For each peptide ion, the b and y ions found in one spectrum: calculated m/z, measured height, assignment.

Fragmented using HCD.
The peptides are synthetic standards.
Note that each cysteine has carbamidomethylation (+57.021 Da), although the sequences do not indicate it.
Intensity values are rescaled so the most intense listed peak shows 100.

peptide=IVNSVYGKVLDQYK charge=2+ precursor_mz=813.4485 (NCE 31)
147.113 14 y1
213.160 37 b2
310.176 21 y2
327.203 22 b3
414.235 29 b4
438.235 24 y3
513.303 11 b5
553.262 19 y4
557.301 8 y9(2+)
606.835 5 y10(2+)
650.351 13 y11(2+)
666.346 23 y5
676.366 11 b6
707.372 68 y12(2+)
740.396 2 b13(2+)
756.906 28 y13(2+)
765.414 23 y6
861.483 5 b8
893.509 10 y7
950.531 54 y8
960.551 9 b9
1073.635 5 b10
1113.594 100 y9
1188.662 12 b11
1212.662 17 y10
1299.694 16 y11
1316.721 5 b12
1413.737 25 y12
1479.784 3 b13

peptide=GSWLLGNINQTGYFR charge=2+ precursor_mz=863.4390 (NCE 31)
175.119 9 y1
322.187 8 y2
331.140 36 b3
444.224 18 b4
485.251 3 y3
542.272 11 y4
557.308 2 b5
643.320 12 y5
771.378 8 y6
841.457 2 b8
885.421 39 y7
998.505 17 y8
1112.548 20 y9
1169.570 100 y10
1282.654 52 y11
1395.738 9 y12

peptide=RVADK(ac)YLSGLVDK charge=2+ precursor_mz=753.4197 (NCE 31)
147.113 48 y1
262.140 100 y2
327.214 3 b3
361.208 44 y3
388.208 10 b6(2+)
442.241 61 b4
444.751 24 b7(2+)
474.292 4 y4
488.267 9 b8(2+)
516.777 11 b9(2+)
531.314 16 y5
573.319 9 b10(2+)
612.346 12 b5
618.346 22 y6
731.430 5 y7
775.410 39 b6
888.494 36 b7
894.493 3 y8
975.526 22 b8
1032.547 94 b9
1064.599 29 y9
1145.631 94 b10
1244.700 68 b11
1359.727 64 b12

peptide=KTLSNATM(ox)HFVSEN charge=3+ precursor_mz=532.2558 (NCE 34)
133.061 100 y1
230.150 5 b2
262.103 2 y2
343.234 4 b3
349.135 3 y3
430.266 2 b4
500.748 47 b9(2+)
544.309 5 b5
574.282 39 b10(2+)
623.816 19 b11(2+)
667.332 12 b12(2+)
716.394 3 b7
731.853 4 b13(2+)
863.429 11 b8
1000.488 9 b9

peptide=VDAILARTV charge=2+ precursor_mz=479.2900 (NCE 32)
118.086 4 y1
215.103 51 b2
219.134 3 y2
280.182 1 y5(2+)
286.140 41 b3
375.235 5 y3
399.224 3 b4
446.272 36 y4
559.356 100 y5
672.440 29 y6
739.446 2 b7
743.477 55 y7
840.494 2 b8
858.504 39 y8

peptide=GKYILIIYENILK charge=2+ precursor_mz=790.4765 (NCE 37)
147.113 18 y1
186.124 100 b2
260.197 30 y2
349.187 86 b3
373.281 13 y3
462.271 50 b4
487.324 33 y4
559.845 1 y9(2+)
575.355 27 b5
616.387 18 y10(2+)
688.439 17 b6
779.430 37 y6
801.523 6 b7
892.514 35 y7
964.587 1 b8
1005.598 28 y8
1118.682 25 y9
1207.672 3 b10
1231.766 8 y10
1394.829 6 y11

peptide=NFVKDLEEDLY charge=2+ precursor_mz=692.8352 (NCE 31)
182.081 79 y1
262.119 41 b2
295.165 26 y2
361.187 31 b3
488.243 2 b8(2+)
545.756 10 b9(2+)
604.309 13 b5
717.393 16 b6
846.436 17 b7
975.478 9 b8
1024.483 5 y8
1090.505 100 b9
1123.552 9 y9
1203.589 7 b10

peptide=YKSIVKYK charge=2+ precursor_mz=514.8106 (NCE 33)
147.113 14 y1
292.166 26 b2
310.176 17 y2
379.198 7 b3
433.279 19 y7(2+)
438.271 21 y3
492.282 3 b4
537.340 16 y4
591.350 20 b5
650.424 10 y5
719.445 9 b6
737.456 100 y6
865.551 10 y7
882.508 2 b7

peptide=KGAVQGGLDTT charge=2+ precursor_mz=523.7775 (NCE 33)
120.066 100 y1
186.124 4 b2
221.113 55 y2
242.648 2 b5(2+)
257.161 9 b3
271.158 6 b6(2+)
299.669 8 b7(2+)
336.140 2 y3
356.229 33 b4
413.725 4 b9(2+)
464.248 20 b10(2+)
484.288 16 b5
541.309 6 b6
563.267 1 y6
598.331 24 b7
691.326 1 y7
711.415 29 b8
826.442 61 b9
927.489 14 b10

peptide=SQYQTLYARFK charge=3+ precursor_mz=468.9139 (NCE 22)
216.098 32 b2
342.695 3 y5(2+)
379.161 2 b3
449.761 5 y7(2+)
513.790 10 y8(2+)
521.319 3 y4
595.322 100 y9(2+)
608.267 2 b5
659.351 3 y10(2+)
684.383 7 y5
797.467 1 y6
898.515 3 y7

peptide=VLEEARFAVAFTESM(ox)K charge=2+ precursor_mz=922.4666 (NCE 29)
147.113 49 y1
294.148 35 y2
381.180 47 y3
510.223 18 y4
543.801 18 b10(2+)
611.271 33 y5
687.348 25 y12(2+)
758.339 27 y6
829.376 53 y7
916.489 33 b8
1015.557 100 b9
1086.594 68 b10
1233.663 80 b11
1334.710 24 b12
1463.753 72 b13
1502.731 16 y13
1550.785 46 b14
1631.773 18 y14

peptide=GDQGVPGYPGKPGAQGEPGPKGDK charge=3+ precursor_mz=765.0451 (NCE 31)
147.113 1 y1
173.056 4 b2
301.114 8 b3
319.161 4 y3
358.136 27 b4
447.256 1 y4
457.204 14 b5
544.309 4 y5
601.330 6 y6
619.312 6 y13(2+)
683.360 3 y14(2+)
698.383 33 y7
711.870 2 y15(2+)
760.397 50 y16(2+)
774.342 2 b8
841.928 7 y17(2+)
846.902 2 b18(2+)
870.439 5 y18(2+)
884.447 5 y9
918.966 100 y19(2+)
997.010 2 y21(2+)
1012.506 2 y10
1083.543 1 y11
1140.564 8 y12
1237.617 42 y13
1422.734 2 y15
1519.786 6 y16

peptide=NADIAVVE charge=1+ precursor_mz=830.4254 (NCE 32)
186.087 100 b2
247.129 21 y2
301.114 96 b3
414.198 63 b4
485.235 96 b5
584.304 46 b6

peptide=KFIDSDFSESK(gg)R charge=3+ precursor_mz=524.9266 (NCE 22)
175.119 9 y1
252.644 8 b4(2+)
276.171 4 b2
317.169 9 y4(2+)
353.674 3 b6(2+)
360.685 44 y5(2+)
389.255 8 b3
417.257 15 y2
427.208 5 b7(2+)
434.220 43 y6(2+)
470.724 17 b8(2+)
491.733 2 y7(2+)
504.282 96 b4
535.249 12 y8(2+)
578.761 2 b10(2+)
591.314 6 b5
592.763 9 y9(2+)
633.331 66 y4
649.305 15 y10(2+)
699.830 2 b11(2+)
706.341 100 b6
720.363 73 y5
722.839 31 y11(2+)
853.409 44 b7
867.432 6 y6
940.441 14 b8
1069.484 5 b9
1184.518 3 y9